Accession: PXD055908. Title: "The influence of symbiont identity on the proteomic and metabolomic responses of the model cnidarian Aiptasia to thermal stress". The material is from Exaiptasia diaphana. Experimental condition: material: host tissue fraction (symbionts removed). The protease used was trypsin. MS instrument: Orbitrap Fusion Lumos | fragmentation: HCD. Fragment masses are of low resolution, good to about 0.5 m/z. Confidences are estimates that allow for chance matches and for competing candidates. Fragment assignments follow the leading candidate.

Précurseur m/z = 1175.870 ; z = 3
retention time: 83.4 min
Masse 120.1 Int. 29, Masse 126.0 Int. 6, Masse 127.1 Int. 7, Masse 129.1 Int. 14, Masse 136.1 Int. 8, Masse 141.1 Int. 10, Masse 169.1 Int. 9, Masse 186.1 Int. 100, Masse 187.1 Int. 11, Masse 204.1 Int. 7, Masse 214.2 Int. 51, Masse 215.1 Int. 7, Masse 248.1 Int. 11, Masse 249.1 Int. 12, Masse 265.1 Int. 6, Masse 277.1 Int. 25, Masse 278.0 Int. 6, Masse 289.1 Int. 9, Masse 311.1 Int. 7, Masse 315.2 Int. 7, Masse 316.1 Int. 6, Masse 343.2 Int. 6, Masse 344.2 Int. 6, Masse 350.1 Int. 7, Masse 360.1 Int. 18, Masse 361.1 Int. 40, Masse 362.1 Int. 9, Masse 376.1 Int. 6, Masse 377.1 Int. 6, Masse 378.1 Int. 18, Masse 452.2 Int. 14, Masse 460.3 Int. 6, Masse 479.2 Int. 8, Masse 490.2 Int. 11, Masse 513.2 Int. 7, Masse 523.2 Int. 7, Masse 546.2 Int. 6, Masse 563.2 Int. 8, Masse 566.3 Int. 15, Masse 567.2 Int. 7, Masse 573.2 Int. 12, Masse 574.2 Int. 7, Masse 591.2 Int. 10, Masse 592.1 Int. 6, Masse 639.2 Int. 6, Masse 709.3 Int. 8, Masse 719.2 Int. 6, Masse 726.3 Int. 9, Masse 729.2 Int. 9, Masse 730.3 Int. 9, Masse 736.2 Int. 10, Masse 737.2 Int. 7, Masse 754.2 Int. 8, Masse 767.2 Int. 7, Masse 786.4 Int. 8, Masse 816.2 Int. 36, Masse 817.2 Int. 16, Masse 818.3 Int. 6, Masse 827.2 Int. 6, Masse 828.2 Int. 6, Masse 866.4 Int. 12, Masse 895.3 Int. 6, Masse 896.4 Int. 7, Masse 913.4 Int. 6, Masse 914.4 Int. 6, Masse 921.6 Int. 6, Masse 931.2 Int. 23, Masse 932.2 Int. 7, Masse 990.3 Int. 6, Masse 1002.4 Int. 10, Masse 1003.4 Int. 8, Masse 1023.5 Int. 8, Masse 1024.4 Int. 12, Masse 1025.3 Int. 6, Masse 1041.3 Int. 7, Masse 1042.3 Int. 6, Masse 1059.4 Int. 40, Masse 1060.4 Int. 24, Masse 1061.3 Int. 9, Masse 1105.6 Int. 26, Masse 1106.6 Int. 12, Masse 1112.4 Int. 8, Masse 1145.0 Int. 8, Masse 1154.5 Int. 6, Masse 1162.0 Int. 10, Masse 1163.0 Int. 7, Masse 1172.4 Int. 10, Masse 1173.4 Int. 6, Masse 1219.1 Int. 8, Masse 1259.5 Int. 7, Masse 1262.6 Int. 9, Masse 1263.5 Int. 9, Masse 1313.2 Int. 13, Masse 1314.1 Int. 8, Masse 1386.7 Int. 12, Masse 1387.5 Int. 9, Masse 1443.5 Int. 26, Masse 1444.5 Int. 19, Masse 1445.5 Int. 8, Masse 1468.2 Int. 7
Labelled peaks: y(2) (248.1) | y(4) (452.2) | y(5) (566.3) | y(6) (729.2) | y(7) (816.2) | y(8) (931.2) | y(10) (1059.4) | y(11) (1172.4) | y(12) (1259.5) | y(14) (1443.5) | y(15)++ (786.4) | y(16)++ (866.4) | y(18)++ (1024.4) | y(19)++ (1105.6) | y(20)++ (1162.0) | y(21)++ (1219.1) | y(23)++ (1313.2) | y(24)++ (1386.7) | y(25)++ (1468.2) | b(2) (214.2) | b(3) (361.1) | b(4) (490.2) | b(5) (591.2) | b(6) (754.2) | y(1)-H2O (129.1) | y(8)-H2O (913.4) | y(10)-H2O (1041.3) | y(11)-H2O (1154.5) | b(3)-H2O (343.2) | b(3)-NH3 (344.2) | b(5)-H2O (573.2) | b(6)-H2O (736.2) | a(2) (186.1) | a(5) (563.2) | a(6) (726.3) | y(9) or b(8) (1002.4) | y(22)++ or b(21)++ (1262.6) | immonium F (120.1) | immonium Y (136.1) | b(3) M+1 (362.1) | y(5) M+1 (567.2) | y(7) M+1 (817.2) | y(8) M+1 (932.2) | y(10) M+1 (1060.4) | y(11) M+1 (1173.4) | y(14) M+1 (1444.5)
Putative IDs:
#1 NVFETYFTSNIYEE[+57.0215]C[+57.0215]KPSSIGADSYNGFTK (0.35)
#2 NVFETYFTSNIYE[+57.0215]EC[+57.0215]KPSSIGADSYNGFTK (0.35)
Positional isomers that this scan does not fully resolve.
Observed mass: 3524.588 Da